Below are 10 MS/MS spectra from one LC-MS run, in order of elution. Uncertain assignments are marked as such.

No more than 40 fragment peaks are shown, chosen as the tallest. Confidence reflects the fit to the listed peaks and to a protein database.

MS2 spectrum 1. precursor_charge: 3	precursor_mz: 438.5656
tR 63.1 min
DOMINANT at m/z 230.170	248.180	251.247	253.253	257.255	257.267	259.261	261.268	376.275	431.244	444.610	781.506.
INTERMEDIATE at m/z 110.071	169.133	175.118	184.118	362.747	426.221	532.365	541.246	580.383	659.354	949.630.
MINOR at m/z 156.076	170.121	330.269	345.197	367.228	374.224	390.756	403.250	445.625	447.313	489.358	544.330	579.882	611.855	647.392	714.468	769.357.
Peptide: [TMT6plex]-GSGIDLDHNR isolated at M+1
Certainty: secure
Fragment ions: 110.071 is imm H, 175.118 is y1, 230.170 is intact tag, 374.224 is b2, 403.250 is a3, 426.221 is y3, 431.244 is b3, 541.246 is y4, 544.330 is b4, 659.354 is b5, 769.357 is y6

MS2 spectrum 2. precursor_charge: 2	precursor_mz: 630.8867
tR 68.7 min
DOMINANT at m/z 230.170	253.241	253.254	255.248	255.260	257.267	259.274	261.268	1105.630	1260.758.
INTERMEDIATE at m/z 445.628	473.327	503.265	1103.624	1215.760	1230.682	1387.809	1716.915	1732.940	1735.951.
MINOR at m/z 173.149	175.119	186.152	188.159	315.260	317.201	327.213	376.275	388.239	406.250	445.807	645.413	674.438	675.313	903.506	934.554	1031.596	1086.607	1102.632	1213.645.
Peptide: VARPYGLGAK[TMT6plex]
Certainty: uncertain
Fragment ions: 230.170 is intact tag, 327.213 is b3, 376.275 is y1, 406.250 is b4-H2O, 674.438 is y5, 934.554 is y7, 1260.758 is p

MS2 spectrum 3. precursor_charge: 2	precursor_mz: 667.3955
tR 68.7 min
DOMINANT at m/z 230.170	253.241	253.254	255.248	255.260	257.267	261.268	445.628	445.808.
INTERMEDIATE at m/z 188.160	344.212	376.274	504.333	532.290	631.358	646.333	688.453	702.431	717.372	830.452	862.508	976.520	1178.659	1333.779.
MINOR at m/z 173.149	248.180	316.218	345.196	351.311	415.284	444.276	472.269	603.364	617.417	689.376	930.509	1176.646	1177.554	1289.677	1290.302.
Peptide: [TMT6plex]-NQSSALQK[TMT6plex]
Certainty: probable
Fragment ions: 230.170 is intact tag, 316.218 is a1, 344.212 is b1, 376.274 is y1, 444.276 is a2, 472.269 is b2, 504.333 is y2, 617.417 is y3, 646.333 is b4, 688.453 is y4, 689.376 is a5, 717.372 is b5, 830.452 is b6, 862.508 is y6, 1333.779 is p

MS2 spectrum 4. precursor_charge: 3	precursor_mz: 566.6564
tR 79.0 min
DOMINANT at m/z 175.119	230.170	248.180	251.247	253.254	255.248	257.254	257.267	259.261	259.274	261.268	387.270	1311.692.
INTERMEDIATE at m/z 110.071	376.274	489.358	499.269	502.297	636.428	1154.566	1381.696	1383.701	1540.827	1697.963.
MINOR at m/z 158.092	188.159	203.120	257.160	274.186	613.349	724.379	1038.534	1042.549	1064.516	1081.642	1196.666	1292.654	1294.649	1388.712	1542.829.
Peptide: [TMT6plex]-Q[Ammonia-loss]ASPQK[TMT6plex]DDLVR
Certainty: uncertain
Also possible: [TMT6plex]-QASPQ[Ammonia-loss]K[TMT6plex]DDLVR, outside chance
The site of the modification is ambiguous.
Fragment ions (top candidate): 158.092 is y1-NH3, 175.119 is y1, 230.170 is intact tag, 257.160 is y2-NH3, 274.186 is y2, 387.270 is y3, 499.269 is b3, 502.297 is y4, 724.379 is b5, 1081.642 is b6, 1196.666 is b7, 1311.692 is b8, 1697.963 is p

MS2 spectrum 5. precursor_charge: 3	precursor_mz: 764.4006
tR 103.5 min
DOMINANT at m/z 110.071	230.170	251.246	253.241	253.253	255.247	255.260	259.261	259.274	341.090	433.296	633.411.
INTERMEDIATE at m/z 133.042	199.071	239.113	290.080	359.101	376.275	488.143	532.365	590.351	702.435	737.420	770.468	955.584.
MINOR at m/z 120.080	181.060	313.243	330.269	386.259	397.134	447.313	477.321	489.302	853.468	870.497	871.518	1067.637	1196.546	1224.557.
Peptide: [TMT6plex]-VRGDVN[Deamidated]ILC[Carbamidomethyl]C[Carbamidomethyl]GDPGTAK[TMT6plex]
Certainty: outside chance
Also possible: [TMT6plex]-VRGDVNILC[Carbamidomethyl]C[Carbamidomethyl]GDPGTAK[TMT6plex] isolated at M+1, outside chance
The extra dalton could be deamidation or an isotope peak.
Fragment ions (top candidate): 133.042 is imm C(cam), 230.170 is intact tag, 376.275 is y1, 447.313 is y2, 702.435 is y5, 853.468 is b6-H2O

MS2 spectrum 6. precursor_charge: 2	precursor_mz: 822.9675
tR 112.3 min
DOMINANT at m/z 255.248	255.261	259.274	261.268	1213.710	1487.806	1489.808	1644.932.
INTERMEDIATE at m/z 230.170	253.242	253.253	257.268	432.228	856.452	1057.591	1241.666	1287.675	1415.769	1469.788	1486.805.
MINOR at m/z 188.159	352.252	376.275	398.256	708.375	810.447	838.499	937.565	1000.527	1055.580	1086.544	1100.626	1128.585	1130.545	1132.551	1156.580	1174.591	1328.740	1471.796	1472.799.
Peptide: no reliable match

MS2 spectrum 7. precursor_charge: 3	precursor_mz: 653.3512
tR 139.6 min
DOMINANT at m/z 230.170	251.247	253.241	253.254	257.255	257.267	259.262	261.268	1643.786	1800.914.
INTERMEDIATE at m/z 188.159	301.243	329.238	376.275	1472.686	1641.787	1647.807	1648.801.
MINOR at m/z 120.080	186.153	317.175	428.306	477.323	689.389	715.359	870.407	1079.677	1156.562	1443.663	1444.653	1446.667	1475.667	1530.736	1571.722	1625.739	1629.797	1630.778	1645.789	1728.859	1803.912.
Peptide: [TMT6plex]-VVC[Carbamidomethyl]TIEVENWTK[TMT6plex] + a sodium ion in place of a proton (+21.982 Da) (site open)
Certainty: uncertain
Fragment ions: 230.170 is intact tag, 301.243 is a1, 329.238 is b1, 376.275 is y1, 428.306 is b2, 477.323 is y2, 689.389 is b4, 1530.736 is y10, 1629.797 is y11

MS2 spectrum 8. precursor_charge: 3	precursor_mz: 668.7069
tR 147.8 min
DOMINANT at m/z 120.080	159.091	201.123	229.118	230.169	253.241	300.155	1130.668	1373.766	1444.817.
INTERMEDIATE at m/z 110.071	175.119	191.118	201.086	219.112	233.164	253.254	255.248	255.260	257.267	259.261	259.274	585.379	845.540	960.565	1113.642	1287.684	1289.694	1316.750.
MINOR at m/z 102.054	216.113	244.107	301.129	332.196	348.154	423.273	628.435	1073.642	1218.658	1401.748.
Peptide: VEAFIAGWGLDEALK[TMT6plex]R
Certainty: secure
Fragment ions: 102.054 is imm E, 120.080 is imm F, 159.091 is imm W, 175.119 is y1, 191.118 is internal-AF-CO, 201.086 is internal-EA, 201.123 is a2, 216.113 is internal-GW-CO, 219.112 is internal-AF, 229.118 is b2, 230.169 is intact tag, 244.107 is internal-GW, 300.155 is b3, 301.129 is internal-GWG, 332.196 is internal-AFI, 348.154 is internal-EAF, 423.273 is y5++, 628.435 is y3-NH3, 845.540 is y5, 960.565 is y6, 1073.642 is y7, 1113.642 is y8-NH3, 1130.668 is y8, 1316.750 is y9, 1373.766 is y10, 1444.817 is y11

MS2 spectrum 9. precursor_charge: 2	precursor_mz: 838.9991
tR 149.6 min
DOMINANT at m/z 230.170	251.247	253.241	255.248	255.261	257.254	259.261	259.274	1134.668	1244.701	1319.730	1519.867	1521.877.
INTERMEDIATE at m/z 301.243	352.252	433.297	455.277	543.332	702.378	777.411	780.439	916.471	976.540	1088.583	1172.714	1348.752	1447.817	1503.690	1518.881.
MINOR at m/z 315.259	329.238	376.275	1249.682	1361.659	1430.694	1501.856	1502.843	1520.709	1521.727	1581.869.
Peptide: [TMT6plex]-VVDALGIPIDGK[TMT6plex] with a sodium ion in place of a proton (+21.982 Da) (unlocalised)
Certainty: probable
Fragment ions: 230.170 is intact tag, 301.243 is a1, 329.238 is b1, 376.275 is y1, 433.297 is y2, 543.332 is b3, 780.439 is y5, 1134.668 is y9, 1244.701 is b10, 1249.682 is y10, 1348.752 is y11

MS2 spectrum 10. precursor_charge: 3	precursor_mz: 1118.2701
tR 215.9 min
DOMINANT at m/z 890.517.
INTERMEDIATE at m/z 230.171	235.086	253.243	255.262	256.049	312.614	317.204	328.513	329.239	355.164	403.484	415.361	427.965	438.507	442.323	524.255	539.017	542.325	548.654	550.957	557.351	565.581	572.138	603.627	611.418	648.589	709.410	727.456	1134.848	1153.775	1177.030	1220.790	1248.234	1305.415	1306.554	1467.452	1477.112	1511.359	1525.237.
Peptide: [TMT6plex]-VIN[Deamidated]GLYPGVTTVELDNLAAETAATMTTK[TMT6plex]
Certainty: uncertain
Fragment ions: 230.171 is intact tag, 329.239 is b1, 442.323 is b2, 557.351 is b3, 709.410 is y4, 727.456 is b5, 890.517 is b6

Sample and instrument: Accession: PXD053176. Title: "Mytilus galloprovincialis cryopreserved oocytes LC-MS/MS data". Sampled organism(s): Mytilus galloprovincialis. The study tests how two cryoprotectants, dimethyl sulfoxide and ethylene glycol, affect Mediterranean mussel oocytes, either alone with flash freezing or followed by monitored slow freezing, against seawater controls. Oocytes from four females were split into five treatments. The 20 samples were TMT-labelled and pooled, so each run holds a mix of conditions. Sample details: material: oocytes; multiplexed conditions: seawater control, DMSO 1.5 M, ethylene glycol 1.5 M, each cryoprotectant with flash freezing or monitored slow freezing; fraction: 5. Protease for the digest: trypsin. MS instrument: LTQ Orbitrap Elite.